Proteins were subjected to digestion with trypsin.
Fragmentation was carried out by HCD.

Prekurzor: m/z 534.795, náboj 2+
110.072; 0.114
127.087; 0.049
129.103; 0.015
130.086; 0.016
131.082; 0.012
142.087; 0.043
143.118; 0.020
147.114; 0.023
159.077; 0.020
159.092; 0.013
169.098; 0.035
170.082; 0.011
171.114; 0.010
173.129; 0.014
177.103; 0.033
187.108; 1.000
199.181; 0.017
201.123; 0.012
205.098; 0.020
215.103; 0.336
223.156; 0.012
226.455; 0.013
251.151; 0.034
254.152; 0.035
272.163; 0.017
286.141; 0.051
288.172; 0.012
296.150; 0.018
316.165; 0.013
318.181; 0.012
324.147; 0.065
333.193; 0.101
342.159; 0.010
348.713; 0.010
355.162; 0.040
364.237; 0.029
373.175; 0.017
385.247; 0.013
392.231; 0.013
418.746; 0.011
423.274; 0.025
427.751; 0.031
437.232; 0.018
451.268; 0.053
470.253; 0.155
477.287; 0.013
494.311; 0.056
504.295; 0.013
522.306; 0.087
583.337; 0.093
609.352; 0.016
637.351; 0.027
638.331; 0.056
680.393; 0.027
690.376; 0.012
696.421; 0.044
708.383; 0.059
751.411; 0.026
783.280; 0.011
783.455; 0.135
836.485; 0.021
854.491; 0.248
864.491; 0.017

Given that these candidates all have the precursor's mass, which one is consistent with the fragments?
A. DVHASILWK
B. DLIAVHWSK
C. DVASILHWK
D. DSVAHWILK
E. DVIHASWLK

DVASILHWK, listed as C.

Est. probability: 0.99
Labelled peaks: 147.114 y1 +K, 333.193 y2 +W, 470.253 y3 +H, 583.337 y4 +L, 696.421 y5 +I, 348.713 y5++, 783.455 y6 +S, 392.231 y6++, 854.491 y7 +A, 427.751 y7++, 477.287 y8++ +V, 215.103 b2 +DV, 286.141 b3 +A, 373.175 b4 +S, 129.103 y1-H2O, 130.086 y1-NH3, 316.165 y2-NH3, 836.485 y7-H2O, 418.746 y7-H2O++, 355.162 b4-H2O, 187.108 a2, 131.082 int AS-CO, 143.118 int VA-CO, 159.077 int AS, 171.114 int VA, 173.129 int SI-CO, 201.123 int SI, 223.156 int LH-CO, 251.151 int LH, 254.152 int ASI-H2O, 272.163 int ASI, 296.150 int HW-CO, 324.147 int HW, 364.237 int ILH, 385.247 int ASIL, 437.232 int LHW, 451.268 int SILH, 110.072 imm H, 159.092 imm W